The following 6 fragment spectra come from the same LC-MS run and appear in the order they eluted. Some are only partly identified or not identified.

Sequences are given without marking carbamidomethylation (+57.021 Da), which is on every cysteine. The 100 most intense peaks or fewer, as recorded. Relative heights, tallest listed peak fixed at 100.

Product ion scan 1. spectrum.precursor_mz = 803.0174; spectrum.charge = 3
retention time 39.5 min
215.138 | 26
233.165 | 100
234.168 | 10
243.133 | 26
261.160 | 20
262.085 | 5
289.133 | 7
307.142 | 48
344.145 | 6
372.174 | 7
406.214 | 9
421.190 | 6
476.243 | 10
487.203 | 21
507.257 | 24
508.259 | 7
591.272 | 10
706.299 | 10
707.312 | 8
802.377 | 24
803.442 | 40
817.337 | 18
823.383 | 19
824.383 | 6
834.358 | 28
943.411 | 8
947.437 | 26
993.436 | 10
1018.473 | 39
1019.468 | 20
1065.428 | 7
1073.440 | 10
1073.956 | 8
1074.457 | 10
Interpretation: FICTGDGRQCTSEAGCVTVCK picked at isotope +1
ID confidence: 90%
Calculated mass: 2405.0232 Da
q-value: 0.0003
Observed mass: 2406.030 Da (M+1 peak)
Peak annotations: y2 = 307.142; y3 = 406.214; y4 = 507.257; y7 = 823.383; y18++ = 993.436; y19++ = 1073.440; b2 = 261.160; b3 = 421.190; y2-H2O = 289.133; a2 = 233.165; internal CT = 262.085; a2 isotope = 234.168; y4 isotope = 508.259; y7 isotope = 824.383

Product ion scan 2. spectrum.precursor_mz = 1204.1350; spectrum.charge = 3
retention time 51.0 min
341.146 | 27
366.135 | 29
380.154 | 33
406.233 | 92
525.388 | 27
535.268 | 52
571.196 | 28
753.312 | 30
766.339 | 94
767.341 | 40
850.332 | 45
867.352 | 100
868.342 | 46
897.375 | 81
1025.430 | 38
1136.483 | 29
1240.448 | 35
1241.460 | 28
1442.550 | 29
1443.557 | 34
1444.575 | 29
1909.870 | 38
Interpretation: KFMCDAN(deam)PDCPDQDDELNCEQQMCAEGTTK picked at isotope +2
ID confidence: 45%
Close rivals: KFMCDANPDCPDQDDELNCEQQMCAEGTTK picked at isotope +3 (confidence 35%); KFMCDANPDCPDQDDELN(deam)CEQQMCAEGTTK picked at isotope +2 (confidence 5%)
Either deamidation, or the instrument picked a heavier isotope.
Observed mass: 3609.383 Da (M+2 peak)
Peak annotations under the best match: y4 = 406.233; y5 = 535.268; y7 = 766.339; y8 = 897.375; y9 = 1025.430; y12 = 1442.550; b6 = 753.312; b7 = 868.342; b10 = 1240.448; y10-NH3 = 1136.483; b7-H2O = 850.332; internal PDQ = 341.146; internal PDQDD = 571.196; y7 isotope = 767.341; b10 isotope = 1241.460; y12 isotope = 1443.557

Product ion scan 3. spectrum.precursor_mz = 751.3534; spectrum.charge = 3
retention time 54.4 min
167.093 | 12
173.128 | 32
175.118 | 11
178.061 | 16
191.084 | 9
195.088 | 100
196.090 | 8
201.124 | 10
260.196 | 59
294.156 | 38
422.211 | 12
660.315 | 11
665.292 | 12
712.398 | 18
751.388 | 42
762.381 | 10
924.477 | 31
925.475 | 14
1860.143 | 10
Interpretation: GHVQELATEMDDPDHSLDIK picked at isotope +2
ID confidence: 90%
Calculated mass: 2249.0270 Da
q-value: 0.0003
Observed mass: 2251.038 Da (M+2 peak)
Peak annotations: y2 = 260.196; y6 = 712.398; y8 = 924.477; b2 = 195.088; b3 = 294.156; b4 = 422.211; a2 = 167.093; internal SL-CO = 173.128; internal SL = 201.124; internal PDHSLD = 665.292; b2 isotope = 196.090; y8 isotope = 925.475

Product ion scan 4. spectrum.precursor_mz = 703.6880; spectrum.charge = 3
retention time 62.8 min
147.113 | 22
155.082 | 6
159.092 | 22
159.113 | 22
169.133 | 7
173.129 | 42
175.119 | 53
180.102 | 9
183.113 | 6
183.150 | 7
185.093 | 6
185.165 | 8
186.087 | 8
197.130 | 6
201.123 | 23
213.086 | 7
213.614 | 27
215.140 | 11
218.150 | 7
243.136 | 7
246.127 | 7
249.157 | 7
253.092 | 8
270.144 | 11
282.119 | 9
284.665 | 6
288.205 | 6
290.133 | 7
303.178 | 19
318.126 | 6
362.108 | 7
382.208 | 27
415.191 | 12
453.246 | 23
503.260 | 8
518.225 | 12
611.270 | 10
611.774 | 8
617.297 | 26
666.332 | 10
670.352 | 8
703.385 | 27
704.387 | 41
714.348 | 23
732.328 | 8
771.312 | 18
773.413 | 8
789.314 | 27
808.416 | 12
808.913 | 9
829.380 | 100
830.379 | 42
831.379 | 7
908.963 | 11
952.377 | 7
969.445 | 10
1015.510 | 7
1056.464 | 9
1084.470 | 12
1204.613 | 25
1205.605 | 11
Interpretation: LM(ox)QEPVPGINAIPDEQNAR picked at isotope +1
ID confidence: 90%
Calculated mass: 2107.0368 Da
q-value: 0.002
Observed mass: 2108.042 Da (M+1 peak)
Peak annotations: y1 = 175.119; y5 = 617.297; y6 = 732.328; y7 = 829.380; y7++ = 415.191; b4 = 518.225; b6 = 714.348; b2-CH4SO = 197.130; internal PGIN = 382.208; internal PGINA = 453.246; y7 isotope = 830.379; y7 2nd isotope = 831.379

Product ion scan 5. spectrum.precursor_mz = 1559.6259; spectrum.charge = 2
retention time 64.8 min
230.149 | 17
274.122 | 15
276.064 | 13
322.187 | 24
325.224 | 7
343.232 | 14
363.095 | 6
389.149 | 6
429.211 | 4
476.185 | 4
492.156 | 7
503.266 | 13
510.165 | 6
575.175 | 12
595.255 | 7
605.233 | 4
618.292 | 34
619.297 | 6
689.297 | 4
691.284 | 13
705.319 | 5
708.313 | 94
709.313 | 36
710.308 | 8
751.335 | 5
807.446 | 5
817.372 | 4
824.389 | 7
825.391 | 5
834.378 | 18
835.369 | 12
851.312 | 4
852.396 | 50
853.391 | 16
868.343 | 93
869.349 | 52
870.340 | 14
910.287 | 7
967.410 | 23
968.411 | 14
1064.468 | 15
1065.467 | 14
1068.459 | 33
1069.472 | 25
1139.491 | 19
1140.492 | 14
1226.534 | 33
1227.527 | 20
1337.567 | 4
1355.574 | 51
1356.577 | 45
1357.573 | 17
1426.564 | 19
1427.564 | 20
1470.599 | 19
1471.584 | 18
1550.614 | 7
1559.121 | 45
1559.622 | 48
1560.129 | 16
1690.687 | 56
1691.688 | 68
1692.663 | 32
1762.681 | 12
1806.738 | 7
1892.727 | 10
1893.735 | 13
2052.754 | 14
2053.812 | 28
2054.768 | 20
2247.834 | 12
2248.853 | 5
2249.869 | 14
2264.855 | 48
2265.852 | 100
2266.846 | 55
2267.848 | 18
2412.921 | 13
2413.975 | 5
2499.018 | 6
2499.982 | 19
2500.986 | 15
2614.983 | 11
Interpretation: TKLCDSFPDCSDGYDESATVCPCEFR picked at isotope +2
ID confidence: 99%
Calculated mass: 3115.2304 Da
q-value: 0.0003
Observed mass: 3117.237 Da (M+2 peak)
Peak annotations: y2 = 322.187; y5 = 708.313; y6 = 868.343; y7 = 967.410; y8 = 1068.459; y9 = 1139.491; y10 = 1226.534; y11 = 1355.574; y12 = 1470.599; y14 = 1690.687; y16 = 1892.727; y17 = 2052.754; y19 = 2264.855; b2 = 230.149; b3 = 343.232; b4 = 503.266; b5 = 618.292; b6 = 705.319; b7 = 852.396; b9 = 1064.468; b12 = 1426.564; b25++ = 1471.584; y5-NH3 = 691.284; y6-NH3 = 851.312; y11-H2O = 1337.567; y19-NH3 = 2247.834; b3-H2O = 325.224; b7-H2O = 834.378; b7-NH3 = 835.369; internal LC = 274.122; internal CD = 276.064; internal CDS = 363.095; internal LCD = 389.149; internal CDSF = 510.165; internal PDCSD = 575.175; b5 isotope = 619.297; y5 isotope = 709.313; y6 isotope = 869.349; y7 isotope = 968.411; b9 isotope = 1065.467; y9 isotope = 1140.492; y10 isotope = 1227.527; y11 isotope = 1356.577; y11 2nd isotope = 1357.573; b12 isotope = 1427.564; y14 isotope = 1691.688; y16 isotope = 1893.735; y19-NH3 isotope = 2248.853; y19-NH3 2nd isotope = 2249.869; y19 isotope = 2265.852; y19 2nd isotope = 2266.846; y19 3rd isotope = 2267.848

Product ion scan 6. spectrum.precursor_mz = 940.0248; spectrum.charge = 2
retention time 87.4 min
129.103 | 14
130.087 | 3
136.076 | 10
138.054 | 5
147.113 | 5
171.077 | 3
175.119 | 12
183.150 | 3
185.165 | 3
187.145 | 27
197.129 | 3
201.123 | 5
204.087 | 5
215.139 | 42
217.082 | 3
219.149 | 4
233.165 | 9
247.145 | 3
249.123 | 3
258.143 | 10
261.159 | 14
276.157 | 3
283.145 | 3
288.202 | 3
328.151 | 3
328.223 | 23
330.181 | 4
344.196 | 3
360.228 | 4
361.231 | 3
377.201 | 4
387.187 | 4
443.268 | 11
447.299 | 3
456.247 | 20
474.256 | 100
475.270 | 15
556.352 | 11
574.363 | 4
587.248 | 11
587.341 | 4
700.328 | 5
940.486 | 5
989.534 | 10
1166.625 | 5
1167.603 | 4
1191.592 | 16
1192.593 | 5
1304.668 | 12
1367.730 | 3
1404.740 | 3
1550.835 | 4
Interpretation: TIIFVLSDGMLTIPTEK picked at isotope +1
ID confidence: 99%
Calculated mass: 1877.0220 Da
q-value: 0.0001
Observed mass: 1878.035 Da (M+1 peak)
Peak annotations: y1 = 147.113; y2 = 276.157; y3 = 377.201; y4 = 474.256; y5 = 587.341; y9 = 989.534; y11 = 1191.592; y12 = 1304.668; b2 = 215.139; b3 = 328.223; b5 = 574.363; y1-H2O = 129.103; y1-NH3 = 130.087; y2-H2O = 258.143; y4-H2O = 456.247; b2-H2O = 197.129; b5-H2O = 556.352; a2 = 187.145; internal LS = 201.123; internal FV-CO = 219.149; internal IF-CO = 233.165; internal FV = 247.145; internal IF = 261.159; internal PTE = 328.151; internal IFV = 360.228; y11 isotope = 1192.593

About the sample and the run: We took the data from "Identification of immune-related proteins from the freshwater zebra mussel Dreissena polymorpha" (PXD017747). In terms of species, the sample is from Dreissena polymorpha. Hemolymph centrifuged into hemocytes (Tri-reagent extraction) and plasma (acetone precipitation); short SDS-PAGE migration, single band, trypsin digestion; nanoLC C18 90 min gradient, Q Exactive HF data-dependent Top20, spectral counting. Cleaved with trypsin. MS used: Q Exactive HF.